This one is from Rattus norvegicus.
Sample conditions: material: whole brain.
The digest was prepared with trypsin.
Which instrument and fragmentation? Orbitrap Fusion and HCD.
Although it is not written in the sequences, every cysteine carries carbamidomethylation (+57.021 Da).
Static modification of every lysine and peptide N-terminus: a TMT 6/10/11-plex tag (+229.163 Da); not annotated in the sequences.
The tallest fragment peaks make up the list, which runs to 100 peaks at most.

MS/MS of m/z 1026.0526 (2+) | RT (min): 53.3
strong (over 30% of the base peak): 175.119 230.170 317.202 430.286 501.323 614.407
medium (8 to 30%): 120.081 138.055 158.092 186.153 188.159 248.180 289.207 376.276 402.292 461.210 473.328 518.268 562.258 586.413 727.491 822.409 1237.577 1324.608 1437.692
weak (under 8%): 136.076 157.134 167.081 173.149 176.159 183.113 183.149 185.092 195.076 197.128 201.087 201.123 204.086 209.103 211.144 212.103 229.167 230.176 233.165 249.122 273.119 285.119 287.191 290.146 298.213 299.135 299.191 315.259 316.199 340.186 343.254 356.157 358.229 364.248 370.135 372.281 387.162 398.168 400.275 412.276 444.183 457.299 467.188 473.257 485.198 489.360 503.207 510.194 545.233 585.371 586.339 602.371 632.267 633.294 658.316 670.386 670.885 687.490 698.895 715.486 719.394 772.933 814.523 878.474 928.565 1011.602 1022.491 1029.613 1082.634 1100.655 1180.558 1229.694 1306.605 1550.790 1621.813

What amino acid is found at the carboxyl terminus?
R (arginine).

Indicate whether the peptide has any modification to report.
No.

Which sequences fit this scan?
SLALLSGGTAEFITGNDR
Est. probability: 0.99

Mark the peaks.
mz,ion
120.081,immonium F
158.092,y1-17
175.119,y1
183.113,internal LS-18
201.087,internal AE
201.123,internal LS
230.170,cleaved tag
273.119,y2-17
289.207,a1
290.146,y2
298.213,internal LAL
317.202,b1
387.162,y3-17
402.292,a2
412.276,b2-18
430.286,b2
444.183,y4-17
461.210,y4
473.328,a3
501.323,b3
545.233,y5-17
562.258,y5
586.413,a4
614.407,b4
658.316,y6-17
727.491,b5
814.523,b6
822.409,y7
928.565,b8
1011.602,b9-18
1022.491,y9
1029.613,b9
1082.634,b10-18
1100.655,b10
1180.558,y11
1229.694,b11
1237.577,y12
1306.605,y13-18
1324.608,y13
1437.692,y14
1550.790,y15
1621.813,y16

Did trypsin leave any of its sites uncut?
Zero.